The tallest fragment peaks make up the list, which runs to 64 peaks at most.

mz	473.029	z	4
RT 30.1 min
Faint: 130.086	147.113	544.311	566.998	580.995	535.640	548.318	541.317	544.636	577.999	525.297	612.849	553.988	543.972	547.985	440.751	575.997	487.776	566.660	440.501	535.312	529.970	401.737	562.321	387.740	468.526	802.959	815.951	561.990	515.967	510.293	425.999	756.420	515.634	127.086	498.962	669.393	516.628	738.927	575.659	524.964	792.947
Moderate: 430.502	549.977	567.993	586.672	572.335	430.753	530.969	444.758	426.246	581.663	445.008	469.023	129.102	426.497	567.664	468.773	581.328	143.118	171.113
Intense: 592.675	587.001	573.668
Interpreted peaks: 147.113 y1+, 487.776 y9++, 612.849 y11++, 669.393 y12++, 541.317 y14+++, 573.668 y15+++, 430.502 y15++++, 592.675 y16+++, 444.758 y16++++, 171.113 b2+, 401.737 b7++, 547.985 b15+++, 581.663 b16+++, 129.102 y1-H2O+, 130.086 y1-NH3+, 535.312 y10-H2O++, 738.927 y13-NH3++, 802.959 y14-NH3++, 143.118 a2+, 468.526 parent-H2O++++, 468.773 parent-NH3++++, 430.753 y15++++ iso1, 445.008 y16++++ iso1, 469.023 parent-NH3++++ iso1, 548.318 b15+++ iso1
Call: LGPQRIHLVRSRGGNTK (prob. 0.99)
Modified residues: none | Elemental formula: C80H141N31O22 | Calculated monoisotopic mass: 1888.0867 Da | Intensity explained: 57% | Backbone bonds with an ion: 9 of 16 | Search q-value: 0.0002 | Observed mass: 1888.087 Da

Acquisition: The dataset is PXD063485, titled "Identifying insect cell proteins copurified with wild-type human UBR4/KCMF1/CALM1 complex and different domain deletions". Sample organism: Trichoplusia ni. Conditions of this sample: strain: High Five cells; material: purified recombinant human UBR4/KCMF1/CALM1 complex with copurified insect proteins; extract: HisTrap affinity and size-exclusion purification. Protease: trypsin. Instrument: Orbitrap Exploris 480; fragmentation: HCD.